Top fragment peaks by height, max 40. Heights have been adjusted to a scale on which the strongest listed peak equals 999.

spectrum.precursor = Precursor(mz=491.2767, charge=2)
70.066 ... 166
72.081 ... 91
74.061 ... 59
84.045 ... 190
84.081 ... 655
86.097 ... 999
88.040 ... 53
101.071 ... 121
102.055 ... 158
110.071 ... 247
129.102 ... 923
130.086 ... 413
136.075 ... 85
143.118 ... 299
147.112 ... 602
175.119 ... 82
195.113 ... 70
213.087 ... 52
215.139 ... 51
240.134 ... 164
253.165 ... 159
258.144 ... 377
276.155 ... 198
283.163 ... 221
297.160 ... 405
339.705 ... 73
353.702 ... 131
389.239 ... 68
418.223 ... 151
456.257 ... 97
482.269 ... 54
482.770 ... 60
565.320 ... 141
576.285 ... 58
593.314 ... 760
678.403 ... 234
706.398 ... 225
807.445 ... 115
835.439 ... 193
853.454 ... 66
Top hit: (cam)-IREHLEK [very low]; IREH(cam)LEK [very low]; IRE(cam)HLEK [very low]; (cam)-LREHIEK [very low]
Ions assigned (top candidate):
  86.097 L/I immonium
  129.102 y1-18
  593.314 b4
  84.081 K-17 immonium
  147.112 y1
  130.086 y1-17
  297.160 b4^2
  258.144 y2-18
  143.118 a1
  110.071 H immonium
  678.403 a5
  706.398 b5
  276.155 y2
  835.439 b6
  84.045 E-18 immonium
  102.055 E immonium
  418.223 b6^2
  565.320 a4
  353.702 b5^2
  807.445 a6
  456.257 b3
  389.239 y3
  482.770 prec-18^2 13C
  576.285 b4-17
  482.269 prec-18^2

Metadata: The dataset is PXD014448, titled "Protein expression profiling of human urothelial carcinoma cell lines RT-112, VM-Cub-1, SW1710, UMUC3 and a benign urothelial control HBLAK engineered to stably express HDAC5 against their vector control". Sample: Homo sapiens. Cells lysed in urea/thiourea/CHAPS buffer, proteins stacked in acrylamide gel, in-gel trypsin digestion; label-free LC-MS on Ultimate 3000 RSLC with 2 h gradient and Q Exactive Plus, data-dependent top10; MaxQuant LFQ. Experimental condition: strain: VM-CUB-1; material: cultured cells; genotype: empty vector control; health: urothelial carcinoma; medium: DMEM GlutaMAX with 10% fetal calf serum. Proteolytic enzyme: trypsin. Which fragmentation method? HCD.